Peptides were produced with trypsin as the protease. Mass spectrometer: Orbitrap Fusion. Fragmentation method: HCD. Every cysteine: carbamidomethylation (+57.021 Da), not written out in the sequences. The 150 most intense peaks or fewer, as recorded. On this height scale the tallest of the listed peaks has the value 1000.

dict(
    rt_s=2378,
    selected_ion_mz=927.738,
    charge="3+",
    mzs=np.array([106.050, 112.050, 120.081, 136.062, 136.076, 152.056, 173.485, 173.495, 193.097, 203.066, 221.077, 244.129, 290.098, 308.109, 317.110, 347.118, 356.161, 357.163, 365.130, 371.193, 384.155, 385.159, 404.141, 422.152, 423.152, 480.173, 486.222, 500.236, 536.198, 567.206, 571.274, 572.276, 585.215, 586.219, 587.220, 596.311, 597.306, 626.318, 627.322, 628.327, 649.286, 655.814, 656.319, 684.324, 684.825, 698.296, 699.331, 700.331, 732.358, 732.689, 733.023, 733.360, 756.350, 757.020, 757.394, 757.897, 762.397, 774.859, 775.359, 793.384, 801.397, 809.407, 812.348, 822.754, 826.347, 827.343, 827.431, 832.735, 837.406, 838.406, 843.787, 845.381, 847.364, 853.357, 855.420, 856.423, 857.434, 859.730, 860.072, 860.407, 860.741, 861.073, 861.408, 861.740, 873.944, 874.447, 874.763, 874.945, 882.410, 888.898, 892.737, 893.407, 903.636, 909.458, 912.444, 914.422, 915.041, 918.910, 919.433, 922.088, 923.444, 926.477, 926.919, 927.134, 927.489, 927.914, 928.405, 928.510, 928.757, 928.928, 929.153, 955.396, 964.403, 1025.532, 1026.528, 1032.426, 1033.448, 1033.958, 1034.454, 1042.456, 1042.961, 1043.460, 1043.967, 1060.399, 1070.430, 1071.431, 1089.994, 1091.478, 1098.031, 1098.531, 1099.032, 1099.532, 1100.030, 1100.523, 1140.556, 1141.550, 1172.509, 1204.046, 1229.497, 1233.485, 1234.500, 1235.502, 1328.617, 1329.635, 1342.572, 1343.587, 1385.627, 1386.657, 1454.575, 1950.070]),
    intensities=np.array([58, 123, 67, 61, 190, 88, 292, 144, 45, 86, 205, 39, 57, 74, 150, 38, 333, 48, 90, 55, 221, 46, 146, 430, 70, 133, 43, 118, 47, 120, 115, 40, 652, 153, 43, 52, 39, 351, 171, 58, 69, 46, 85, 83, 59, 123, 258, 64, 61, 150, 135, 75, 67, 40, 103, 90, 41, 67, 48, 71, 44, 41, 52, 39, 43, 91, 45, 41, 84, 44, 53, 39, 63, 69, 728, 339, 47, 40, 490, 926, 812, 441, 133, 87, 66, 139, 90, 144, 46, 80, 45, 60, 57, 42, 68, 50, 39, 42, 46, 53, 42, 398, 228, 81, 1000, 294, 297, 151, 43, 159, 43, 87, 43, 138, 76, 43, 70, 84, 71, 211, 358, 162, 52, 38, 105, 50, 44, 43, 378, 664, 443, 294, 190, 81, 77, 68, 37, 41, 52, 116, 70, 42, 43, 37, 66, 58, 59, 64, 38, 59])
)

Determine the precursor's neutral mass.
2780.192 Da, from (m/z − 1.00728) × 3.

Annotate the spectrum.
y1 at 106.050 | y2 at 221.077 | y3 at 308.109 | y4 at 365.130 | y5 at 422.152 | y6 at 585.215 | y7 at 698.296 | y8 at 827.343 | y9 at 955.396 | y10 at 1070.430 | y11 at 1233.485 | b4 at 371.193 | b5 at 500.236 | b6 at 571.274 | b7 at 699.331 | b8 at 756.350 | b9 at 855.420 | b10 at 912.444 | b11 at 1025.532 | b12 at 1140.556 | b14 at 1328.617 | y2-H2O at 203.066 | y3-H2O at 290.098 | y4-H2O at 347.118 | y5-H2O at 404.141 | y6-H2O at 567.206 | b9-H2O at 837.406 | a9 at 827.431 | int GGSD at 317.110 | int GYY at 384.155 | int DQEI at 486.222 | int YDQE at 536.198 | imm Y at 136.076 | int GYY iso1 at 385.159 | y5 iso1 at 423.152 | b6 iso1 at 572.276 | y6 iso1 at 586.219 | y6 iso2 at 587.220 | b7 iso1 at 700.331 | b9-H2O iso1 at 838.406 | b9 iso1 at 856.423 | b11 iso1 at 1026.528 | y10 iso1 at 1071.431 | b12 iso1 at 1141.550

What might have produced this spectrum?
AALDEAQGVGLDSTGYYDQEIYGGSDS
Assignment confidence: 99%
Other possibilities: nothing close

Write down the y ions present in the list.
y1, y2, y3, y4, y5, y6, y7, y8, y9, y10 and y11.

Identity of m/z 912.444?
The peak at m/z 912.444 comes from b10, that is, the first 10 residues (AALDEAQGVG), charge 1+.

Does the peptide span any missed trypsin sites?
Zero.

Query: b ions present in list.
b4, b5, b6, b7, b8, b9, b10, b11, b12 and b14.